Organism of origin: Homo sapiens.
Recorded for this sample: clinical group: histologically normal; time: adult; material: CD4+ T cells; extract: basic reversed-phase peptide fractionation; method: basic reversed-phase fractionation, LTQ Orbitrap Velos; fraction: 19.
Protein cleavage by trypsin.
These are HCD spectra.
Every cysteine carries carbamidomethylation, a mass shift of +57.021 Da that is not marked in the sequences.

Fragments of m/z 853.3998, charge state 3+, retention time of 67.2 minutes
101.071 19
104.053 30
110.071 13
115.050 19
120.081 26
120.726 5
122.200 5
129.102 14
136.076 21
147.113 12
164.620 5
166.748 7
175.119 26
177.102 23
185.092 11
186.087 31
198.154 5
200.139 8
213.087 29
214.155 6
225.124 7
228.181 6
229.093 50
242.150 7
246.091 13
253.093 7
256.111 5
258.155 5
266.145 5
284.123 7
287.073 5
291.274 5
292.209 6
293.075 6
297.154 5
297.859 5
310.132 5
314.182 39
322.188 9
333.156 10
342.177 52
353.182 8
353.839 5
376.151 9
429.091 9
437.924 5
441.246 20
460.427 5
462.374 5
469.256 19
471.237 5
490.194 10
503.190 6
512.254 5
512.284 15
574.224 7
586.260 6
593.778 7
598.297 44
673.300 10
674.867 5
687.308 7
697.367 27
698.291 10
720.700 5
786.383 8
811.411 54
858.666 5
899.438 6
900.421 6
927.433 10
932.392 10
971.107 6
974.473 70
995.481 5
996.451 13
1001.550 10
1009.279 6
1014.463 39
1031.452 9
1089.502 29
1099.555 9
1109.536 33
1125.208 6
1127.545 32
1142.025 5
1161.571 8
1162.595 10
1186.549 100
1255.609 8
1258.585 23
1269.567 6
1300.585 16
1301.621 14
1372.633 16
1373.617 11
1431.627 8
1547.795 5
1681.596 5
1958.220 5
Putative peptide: (carb)-ANIVAYHDSIMNPDYNVEFFR
Chance of being right: 99%
Modifications: carbamylation on the N-terminus; Calculated mass: 2557.1696 Da; Precursor mass error: +3.1 ppm; Explained intensity: 68%; Cleavages seen: 18 of 20; Neutral mass: 2557.178 Da
Identified fragments:
| m/z | ion |
|---|---|
| 175.119 | y1 |
| 322.188 | y2 |
| 469.256 | y3 |
| 598.297 | y4 |
| 697.367 | y5 |
| 811.411 | y6 |
| 974.473 | y7 |
| 1089.502 | y8 |
| 1186.549 | y9 |
| 593.778 | y9^2 |
| 1300.585 | y10 |
| 1431.627 | y11 |
| 115.050 | b1 |
| 229.093 | b2 |
| 342.177 | b3 |
| 441.246 | b4 |
| 512.284 | b5 |
| 927.433 | b8 |
| 1014.463 | b9 |
| 1127.545 | b10 |
| 1258.585 | b11 |
| 1372.633 | b12 |
| 996.451 | b9-H2O |
| 1109.536 | b10-H2O |
| 314.182 | a3 |
| 899.438 | a8 |
| 1099.555 | a10 |
| 185.092 | internal-PD-CO |
| 213.087 | internal-PD |
| 246.091 | internal-MN |
| 253.093 | internal-HD |
| 376.151 | internal-PDY |
| 471.237 | internal-VAYH |
| 490.194 | internal-NPDY |
| 503.190 | internal-YHDS |
| 104.053 | immonium M |
| 110.071 | immonium H |
| 120.081 | immonium F |
| 136.076 | immonium Y |